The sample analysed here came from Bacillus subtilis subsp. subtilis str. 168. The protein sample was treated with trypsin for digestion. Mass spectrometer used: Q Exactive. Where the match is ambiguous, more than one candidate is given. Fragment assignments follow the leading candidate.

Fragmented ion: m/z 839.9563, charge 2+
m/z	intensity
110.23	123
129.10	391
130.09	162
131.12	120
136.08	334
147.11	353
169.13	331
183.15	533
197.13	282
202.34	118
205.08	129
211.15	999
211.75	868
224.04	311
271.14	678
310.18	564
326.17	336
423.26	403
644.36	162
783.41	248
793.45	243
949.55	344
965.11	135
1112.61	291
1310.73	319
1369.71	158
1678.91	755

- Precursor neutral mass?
  The expression (m/z − 1.00728) × 2 evaluates to 1677.898 Da.

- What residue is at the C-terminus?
  Lysine, symbol K.

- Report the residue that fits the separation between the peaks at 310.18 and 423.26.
  The peaks are 113.08 apart, matching leucine or isoleucine (L/I) with residue mass 113.08.

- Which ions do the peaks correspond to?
  - 147.11: y1+
- 310.18: y2+
- 423.26: y3+
- 793.45: y7+
- 949.55: y9+
- 1112.61: y10+
- 1369.71: y12+
- 783.41: y14++
- 211.15: b2+
- 129.10: y1-H2O+
- 130.09: y1-NH3+
- 183.15: a2+
- 1678.91: p+
- 169.13: internal PV-CO
- 197.13: internal PV
- 326.17: internal PVE
- 136.08: imm Y

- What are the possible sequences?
  LPVEQYGVDAAILYK 99%